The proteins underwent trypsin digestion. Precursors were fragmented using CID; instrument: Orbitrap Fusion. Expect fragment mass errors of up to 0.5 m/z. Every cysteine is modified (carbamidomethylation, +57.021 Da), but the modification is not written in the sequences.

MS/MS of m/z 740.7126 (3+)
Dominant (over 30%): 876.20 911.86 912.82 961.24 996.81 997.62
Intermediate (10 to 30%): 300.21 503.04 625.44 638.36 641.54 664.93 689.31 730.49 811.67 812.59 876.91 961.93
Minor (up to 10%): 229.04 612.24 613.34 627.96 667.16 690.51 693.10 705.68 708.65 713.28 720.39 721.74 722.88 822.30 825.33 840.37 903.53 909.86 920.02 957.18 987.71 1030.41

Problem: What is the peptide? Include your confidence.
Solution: DIAVAEMIKYTCNVWHAAK (confidence 99%)

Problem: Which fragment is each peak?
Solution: 229.04 is b2, 300.21 is b3, 612.24 is y5, 625.44 is y10^2+, 664.93 is y17^3+, 689.31 is y11^2+ or b12-18^2+, 730.49 is b7, 811.67 is y13^2+, 876.20 is y14^2+, 911.86 is y15^2+, 961.24 is y16^2+, 987.71 is y17-18^2+, 996.81 is y17^2+

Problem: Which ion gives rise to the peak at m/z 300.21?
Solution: Ion: b3. m/z: 300.21. Corresponds to the first 3 residues (DIA), charge 1+.

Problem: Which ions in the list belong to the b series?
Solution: b2, b3 and b7.